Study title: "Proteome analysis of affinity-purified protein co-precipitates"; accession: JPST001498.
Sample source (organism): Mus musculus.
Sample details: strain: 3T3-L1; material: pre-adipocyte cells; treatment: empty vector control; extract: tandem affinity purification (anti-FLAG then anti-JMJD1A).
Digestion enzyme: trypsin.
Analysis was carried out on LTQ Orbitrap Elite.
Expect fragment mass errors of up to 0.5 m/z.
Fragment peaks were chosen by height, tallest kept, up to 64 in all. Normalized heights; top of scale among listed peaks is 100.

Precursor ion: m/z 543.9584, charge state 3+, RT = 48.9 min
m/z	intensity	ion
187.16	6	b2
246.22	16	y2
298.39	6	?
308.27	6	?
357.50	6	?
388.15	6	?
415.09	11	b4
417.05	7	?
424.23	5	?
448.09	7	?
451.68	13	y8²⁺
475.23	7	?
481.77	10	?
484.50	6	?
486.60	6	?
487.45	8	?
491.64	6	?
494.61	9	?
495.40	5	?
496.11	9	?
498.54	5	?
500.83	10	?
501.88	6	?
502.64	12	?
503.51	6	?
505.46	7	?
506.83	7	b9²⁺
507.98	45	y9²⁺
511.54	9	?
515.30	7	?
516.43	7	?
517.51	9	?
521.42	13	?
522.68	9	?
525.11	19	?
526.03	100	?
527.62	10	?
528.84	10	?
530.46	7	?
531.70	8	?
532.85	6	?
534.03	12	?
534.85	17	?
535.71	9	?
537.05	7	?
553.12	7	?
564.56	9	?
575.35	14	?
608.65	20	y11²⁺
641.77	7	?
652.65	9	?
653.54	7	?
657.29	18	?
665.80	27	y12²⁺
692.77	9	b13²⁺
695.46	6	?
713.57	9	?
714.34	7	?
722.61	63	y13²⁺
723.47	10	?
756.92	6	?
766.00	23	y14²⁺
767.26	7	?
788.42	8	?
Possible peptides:
1. VSLDEALQRGTVDAR | 0.99
Formula: C67H116N22O25; Calculated mass: 1628.8482 Da; Precursor mass error: +3.2 ppm; Explained intensity: 31%; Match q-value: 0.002; Protein match: Plectin (Plec, Q9QXS1); Protein's organism: Mus musculus; Precursor neutral mass: 1628.853 Da